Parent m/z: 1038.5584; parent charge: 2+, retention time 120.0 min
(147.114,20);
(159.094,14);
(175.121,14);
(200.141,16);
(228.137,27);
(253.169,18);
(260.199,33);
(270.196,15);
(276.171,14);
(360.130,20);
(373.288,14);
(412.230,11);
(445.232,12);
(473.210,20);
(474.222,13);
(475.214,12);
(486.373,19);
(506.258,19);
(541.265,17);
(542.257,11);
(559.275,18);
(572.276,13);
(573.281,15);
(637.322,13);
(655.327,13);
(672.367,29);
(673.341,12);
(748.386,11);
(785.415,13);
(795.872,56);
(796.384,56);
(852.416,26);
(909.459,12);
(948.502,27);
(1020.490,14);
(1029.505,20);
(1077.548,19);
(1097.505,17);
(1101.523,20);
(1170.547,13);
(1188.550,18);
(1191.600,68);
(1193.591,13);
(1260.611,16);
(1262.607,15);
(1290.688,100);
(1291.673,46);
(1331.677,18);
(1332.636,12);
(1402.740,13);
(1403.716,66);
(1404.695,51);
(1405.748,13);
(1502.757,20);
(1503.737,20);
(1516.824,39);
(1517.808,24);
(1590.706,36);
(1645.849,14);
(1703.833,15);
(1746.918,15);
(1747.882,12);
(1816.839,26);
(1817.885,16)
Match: IRPEGQDSAFSWTDLLLK
Assignment confidence: 50%
Could also be: none found
Assignments: 147.114 is y_1, 260.199 is y_2, 373.288 is y_3, 486.373 is y_4, 270.196 is b_2, 796.384 is b_7, 1101.523 is b_10, 1188.550 is b_11, 1590.706 is b_14, 795.872 is b_14++, 1703.833 is b_15, 852.416 is b_15++, 253.169 is b_2-NH3, 542.257 is b_10-H2O++, 1170.547 is b_11-H2O, 159.094 is immonium W

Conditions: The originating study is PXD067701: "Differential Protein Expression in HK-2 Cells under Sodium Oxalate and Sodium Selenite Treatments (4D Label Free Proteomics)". The analysed material came from Homo sapiens. The sample: strain: HK-2; material: cells. Protein digestion was performed with trypsin. Instrument: Q Exactive (fragmentation by HCD).